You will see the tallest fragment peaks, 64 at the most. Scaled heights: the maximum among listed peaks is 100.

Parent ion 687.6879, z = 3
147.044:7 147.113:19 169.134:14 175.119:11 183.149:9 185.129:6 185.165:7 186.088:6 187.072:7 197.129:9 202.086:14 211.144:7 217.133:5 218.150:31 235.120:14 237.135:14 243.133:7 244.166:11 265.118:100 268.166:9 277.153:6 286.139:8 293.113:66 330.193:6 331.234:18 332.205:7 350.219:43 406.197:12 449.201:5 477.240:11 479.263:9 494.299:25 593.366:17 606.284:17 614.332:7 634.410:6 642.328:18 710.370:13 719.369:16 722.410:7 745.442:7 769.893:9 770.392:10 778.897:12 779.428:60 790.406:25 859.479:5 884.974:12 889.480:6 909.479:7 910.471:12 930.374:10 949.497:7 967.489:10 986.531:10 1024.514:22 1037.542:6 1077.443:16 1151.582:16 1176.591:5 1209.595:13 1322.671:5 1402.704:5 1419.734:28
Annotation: 147.113 = y1; 218.150 = y2; 331.234 = y3; 494.299 = y4; 593.366 = y5; 722.410 = y6; 779.428 = y7; 910.471 = y8; 967.489 = y9; 1024.514 = y10; 1209.595 = y12; 1322.671 = y13; 1419.734 = y14; 710.370 = y14 2+; 778.897 = y15 2+; 884.974 = y17 2+; 949.497 = y18 2+; 293.113 = b2; 406.197 = b3; 642.328 = b5; 909.479 = b8; 1037.542 = b9; 1151.582 = b11; 1402.704 = y14-NH3; 769.893 = y15-H2O 2+; 770.392 = y15-NH3 2+; 265.118 = a2; 614.332 = a5; 183.149 = internal-PL-CO; 185.129 = internal-LA; 186.088 = internal-GQ; 187.072 = internal-GE; 211.144 = internal-PL; 235.120 = internal-HP; 237.135 = internal-VH; 243.133 = internal-EL; 268.166 = internal-PLG; 277.153 = internal-YL; 286.139 = internal-GEV; 350.219 = internal-LVH; 449.201 = internal-GEVY; 479.263 = internal-ELVH
Top candidate: YELVHPLGQGGMGEVYLAK - 0.99
Modified residues: none
Formula: C94H145N23O27S
Precursor mass error: +0.9 ppm
Matched intensity: 76%
Bonds covered: 18 of 18
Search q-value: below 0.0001
Probable co-eluting peptide: FC[Carbamidomethyl]EQHDLFPVALESTGGR [z=3] - 175.119 = y1; 477.240 = y5; 606.284 = y6; 719.369 = y7; 790.406 = y8; 889.480 = y9; 930.374 = b7; 986.531 = y10; 1077.443 = b8

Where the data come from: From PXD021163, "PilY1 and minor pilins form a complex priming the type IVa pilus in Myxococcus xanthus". The material is from Myxococcus xanthus DK 1622. The digestion used trypsin. Acquisition was done on Q Exactive.